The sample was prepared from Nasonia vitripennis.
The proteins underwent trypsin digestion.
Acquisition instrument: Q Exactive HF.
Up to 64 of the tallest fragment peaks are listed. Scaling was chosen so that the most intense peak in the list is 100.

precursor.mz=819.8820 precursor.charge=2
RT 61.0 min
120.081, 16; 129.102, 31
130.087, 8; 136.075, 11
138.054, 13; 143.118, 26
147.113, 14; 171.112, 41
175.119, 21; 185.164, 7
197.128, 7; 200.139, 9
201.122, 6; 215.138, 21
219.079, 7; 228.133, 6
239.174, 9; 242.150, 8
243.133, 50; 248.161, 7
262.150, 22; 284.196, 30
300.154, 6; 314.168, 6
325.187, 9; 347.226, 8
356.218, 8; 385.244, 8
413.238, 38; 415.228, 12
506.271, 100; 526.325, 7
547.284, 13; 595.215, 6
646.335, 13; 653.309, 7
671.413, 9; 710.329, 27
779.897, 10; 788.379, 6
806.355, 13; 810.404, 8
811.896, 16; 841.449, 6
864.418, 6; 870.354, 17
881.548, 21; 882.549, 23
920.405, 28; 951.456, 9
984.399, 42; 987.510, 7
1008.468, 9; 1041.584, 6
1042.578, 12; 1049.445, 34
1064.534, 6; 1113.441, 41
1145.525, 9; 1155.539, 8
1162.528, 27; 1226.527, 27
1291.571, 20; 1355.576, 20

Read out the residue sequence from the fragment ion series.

With a charge of 2+, the precursor at m/z 819.8820 amounts to 1637.749 Da as a neutral molecule.

y series | from C-terminus | start H2O + H+ (19.018):
y1 175.119: +156.101 = R
y2 262.150: +87.031 = S
y4 506.271: +244.121 = tentatively F + P, or L/I + M, order unknown
y5 653.309: +147.038 = M(+15.99)
y6 710.329: +57.020 = G
y7 870.354: +160.025 = C(+57.02)
y8 984.399: +114.045 = N
y9 1113.441: +129.042 = E
y10 1226.527: +113.086 = L/I
y11 1355.576: +129.049 = E
End of the y ladder to MH+: 283.18 = a gap, not read here

From the N-terminus, the b series, with one proton (1.007) as its origin:
b2 171.112: +170.105 = tentatively A + V, or G + L/I, order unknown
b3 284.196: +113.084 = L/I
b4 413.238: +129.042 = E
b5 526.325: +113.087 = L/I

So far the sequence reads [170.105 Da]LELENC[Carbamidomethyl]GM[Oxidation][244.121 Da]SR, with masses in place of the unread parts. Each L may be isoleucine.

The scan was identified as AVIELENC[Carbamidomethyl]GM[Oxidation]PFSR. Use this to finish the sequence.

AV accounts for the 170.105 gap (calc. 170.106).
PF accounts for the 244.121 gap (calc. 244.121).
Calculated mass 1637.754 Da; observed 1637.749 Da.

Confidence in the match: 99%
Interpreted peaks: 175.119 (y1), 262.150 (y2), 506.271 (y4), 653.309 (y5), 710.329 (y6), 870.354 (y7), 984.399 (y8), 1113.441 (y9), 1226.527 (y10), 1355.576 (y11), 171.112 (b2), 284.196 (b3), 413.238 (b4), 526.325 (b5), 806.355 (y7-CH4SO), 920.405 (y8-CH4SO), 1049.445 (y9-CH4SO), 1162.528 (y10-CH4SO), 1291.571 (y11-CH4SO), 143.118 (a2), 385.244 (a4), 215.138 (int. IE-CO), 243.133 (int. IE), 356.218 (int. IEL), 120.081 (imm. F)